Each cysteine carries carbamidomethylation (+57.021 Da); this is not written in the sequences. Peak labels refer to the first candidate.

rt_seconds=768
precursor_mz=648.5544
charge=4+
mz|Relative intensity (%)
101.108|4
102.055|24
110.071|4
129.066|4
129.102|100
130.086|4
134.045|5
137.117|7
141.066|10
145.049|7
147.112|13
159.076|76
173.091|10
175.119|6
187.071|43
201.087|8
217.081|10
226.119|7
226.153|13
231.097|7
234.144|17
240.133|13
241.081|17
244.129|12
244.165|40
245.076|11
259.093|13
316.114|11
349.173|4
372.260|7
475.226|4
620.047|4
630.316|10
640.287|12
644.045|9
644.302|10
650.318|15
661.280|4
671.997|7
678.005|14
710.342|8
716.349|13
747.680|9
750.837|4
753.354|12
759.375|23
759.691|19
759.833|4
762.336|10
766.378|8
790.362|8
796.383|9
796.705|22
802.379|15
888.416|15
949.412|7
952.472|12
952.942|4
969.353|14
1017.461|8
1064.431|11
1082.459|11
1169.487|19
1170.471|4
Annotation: 101.108 -> imm(K) | 102.055 -> imm(E) | 129.102 -> y1-18 | 130.086 -> y1-17 | 147.112 -> y1 | 159.076 -> a2 | 187.071 -> b2 | 226.153 -> y2-18 | 244.165 -> y2 | 316.114 -> b3 | 372.260 -> y3 | 644.045 -> parent-18^4 | 644.302 -> parent-17^4 | 678.005 -> y16^3 | 716.349 -> y17^3 | 766.378 -> y12^2 | 802.379 -> y19^3 | 1017.461 -> y8
Candidates:
1. DAEEN[+0.9840]KKEDKEKEEEEEEKPK (moderate)
2. DAEENKKEDKEKEEEEEEKPK selected as M+1 (very low)
The extra dalton could be deamidation or an isotope peak.
Protein match: Caldesmon (CALD1, Q05682) | Location: 179-199

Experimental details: The sample analysed here came from Homo sapiens. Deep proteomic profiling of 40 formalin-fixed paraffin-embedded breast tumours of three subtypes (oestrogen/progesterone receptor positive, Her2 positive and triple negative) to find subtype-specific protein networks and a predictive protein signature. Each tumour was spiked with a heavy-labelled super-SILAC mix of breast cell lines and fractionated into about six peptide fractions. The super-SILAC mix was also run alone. Experimental condition: material: breast tumour tissue (FFPE) spiked with super-SILAC mix. Peptides were produced with trypsin as the protease. Note that fragmentation was by HCD.